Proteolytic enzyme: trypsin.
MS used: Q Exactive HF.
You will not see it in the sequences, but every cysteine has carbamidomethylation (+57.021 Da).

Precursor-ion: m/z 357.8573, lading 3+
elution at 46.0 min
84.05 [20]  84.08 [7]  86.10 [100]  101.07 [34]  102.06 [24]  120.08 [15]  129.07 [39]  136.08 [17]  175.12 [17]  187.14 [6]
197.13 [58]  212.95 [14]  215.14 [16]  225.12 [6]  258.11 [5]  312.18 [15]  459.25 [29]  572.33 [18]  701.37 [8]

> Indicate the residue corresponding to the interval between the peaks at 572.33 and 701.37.
The two peaks differ by 129.04; this matches glutamate (E), residue mass 129.04.

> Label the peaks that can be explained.
y1 +R at 175.12 | y2 +H at 312.18 | y3 +F at 459.25 | y4 +L at 572.33 | y5 +E at 701.37 | b2-H2O at 225.12 | a1 at 102.06 | a2 at 215.14 | int(GA-CO) at 101.07 | int(GA) at 129.07 | int(GAE) at 258.11 | immonium E-H2O at 84.05 | immonium L/I at 86.10 | immonium F at 120.08

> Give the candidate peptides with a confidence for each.
ELGAELFHR - secure

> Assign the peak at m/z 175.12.
The identity of the m/z 175.12 peak is y1: the last residue (R), charge 1+.